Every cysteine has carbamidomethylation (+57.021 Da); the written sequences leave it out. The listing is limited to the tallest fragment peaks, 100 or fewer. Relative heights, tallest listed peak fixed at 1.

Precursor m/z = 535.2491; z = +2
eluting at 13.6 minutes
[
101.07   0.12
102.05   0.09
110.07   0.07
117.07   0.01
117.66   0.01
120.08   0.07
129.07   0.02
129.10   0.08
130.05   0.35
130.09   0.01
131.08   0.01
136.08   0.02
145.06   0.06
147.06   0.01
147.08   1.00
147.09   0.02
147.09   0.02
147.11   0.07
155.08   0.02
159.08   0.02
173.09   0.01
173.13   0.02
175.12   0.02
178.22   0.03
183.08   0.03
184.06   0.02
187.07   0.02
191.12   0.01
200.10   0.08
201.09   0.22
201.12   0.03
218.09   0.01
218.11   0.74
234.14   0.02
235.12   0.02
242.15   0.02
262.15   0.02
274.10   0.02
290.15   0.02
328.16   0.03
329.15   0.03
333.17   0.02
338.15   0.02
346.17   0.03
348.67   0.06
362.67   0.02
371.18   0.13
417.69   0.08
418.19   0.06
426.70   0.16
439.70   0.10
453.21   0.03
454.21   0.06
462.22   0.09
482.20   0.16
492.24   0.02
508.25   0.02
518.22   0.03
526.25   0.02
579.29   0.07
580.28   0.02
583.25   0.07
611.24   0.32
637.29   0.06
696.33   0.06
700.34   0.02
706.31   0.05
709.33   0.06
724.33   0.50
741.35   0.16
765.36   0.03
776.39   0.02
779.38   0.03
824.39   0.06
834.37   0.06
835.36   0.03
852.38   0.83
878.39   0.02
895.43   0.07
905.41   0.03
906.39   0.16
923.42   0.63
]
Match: SGEAHELQAQ - 0.99
Modified residues: none; Molecular formula: C43H68N14O18; Theoretical neutral mass: 1068.4836 Da; Error: +0.0 ppm; Share of listed intensity explained: 81%; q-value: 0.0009; Precursor neutral mass: 1068.484 Da; Residues the ladder does not order: S1-G2, A4-H5
Identified fragments: 101.07 -> imm(Q); 102.05 -> imm(E); 110.07 -> imm(H); 117.07 -> a_2; 129.07 -> y_1-H2O; 130.05 -> y_1-NH3; 145.06 -> b_2; 147.08 -> y_1; 159.08 -> internal GE-CO; 187.07 -> internal GE; 200.10 -> y_2-H2O; 201.09 -> y_2-NH3; 218.11 -> y_2; 242.15 -> internal LQ; 274.10 -> b_3; 328.16 -> y_3-H2O; 329.15 -> y_3-NH3; 338.15 -> internal EAH; 346.17 -> y_3; 362.67 -> b_7++; 417.69 -> b_8-H2O++; 418.19 -> b_8-NH3++; 426.70 -> b_8++; 453.21 -> b_9-H2O++; 454.21 -> a_5; 462.22 -> b_9++; 482.20 -> b_5; 508.25 -> internal HELQ; 583.25 -> a_6; 611.24 -> b_6; 696.33 -> a_7; 706.31 -> b_7-H2O; 724.33 -> b_7; 824.39 -> a_8; 834.37 -> b_8-H2O; 835.36 -> b_8-NH3; 852.38 -> b_8; 895.43 -> a_9; 905.41 -> b_9-H2O; 906.39 -> b_9-NH3; 923.42 -> b_9

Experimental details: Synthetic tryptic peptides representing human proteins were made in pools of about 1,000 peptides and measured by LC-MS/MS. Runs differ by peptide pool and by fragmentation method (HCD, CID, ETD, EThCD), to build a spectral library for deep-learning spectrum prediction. Experimental condition: run type: standard; material: synthetic tryptic peptide pool. Fragmentation was carried out by HCD, with Orbitrap Fusion ETD as the instrument. No biological sample was used; the peptides were synthesised.